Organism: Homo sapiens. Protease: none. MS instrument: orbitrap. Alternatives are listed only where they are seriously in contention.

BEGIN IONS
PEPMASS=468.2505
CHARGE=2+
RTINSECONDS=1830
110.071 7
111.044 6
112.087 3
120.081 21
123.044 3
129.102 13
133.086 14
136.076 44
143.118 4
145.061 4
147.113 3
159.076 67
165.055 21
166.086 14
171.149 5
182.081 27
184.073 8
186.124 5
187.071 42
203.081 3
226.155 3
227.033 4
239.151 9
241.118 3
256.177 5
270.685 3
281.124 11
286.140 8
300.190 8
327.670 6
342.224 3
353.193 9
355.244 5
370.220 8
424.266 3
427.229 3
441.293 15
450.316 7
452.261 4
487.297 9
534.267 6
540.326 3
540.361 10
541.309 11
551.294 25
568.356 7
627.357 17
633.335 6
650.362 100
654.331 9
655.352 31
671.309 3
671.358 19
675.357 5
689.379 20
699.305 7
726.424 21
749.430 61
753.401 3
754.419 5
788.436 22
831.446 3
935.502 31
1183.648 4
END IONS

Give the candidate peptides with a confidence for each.
DAVVRNVY 99%

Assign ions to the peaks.
112.087  imm R-NH3
136.076  imm Y
159.076  a2
182.081  y1
187.071  b2
256.177  int VR
286.140  b3
355.244  int VVR
370.220  int VRN
534.267  y4-NH3
541.309  b5
551.294  y4
627.357  a6
633.335  y5-NH3
650.362  y5
655.352  b6
726.424  a7
749.430  y6
754.419  b7

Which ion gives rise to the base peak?
Ion: y5. m/z: 650.362. Corresponds to the last 5 residues (VRNVY), charge 1+.

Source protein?
Intraflagellar transport protein 52 homolog (IFT52, Q9Y366), residues 113 to 120.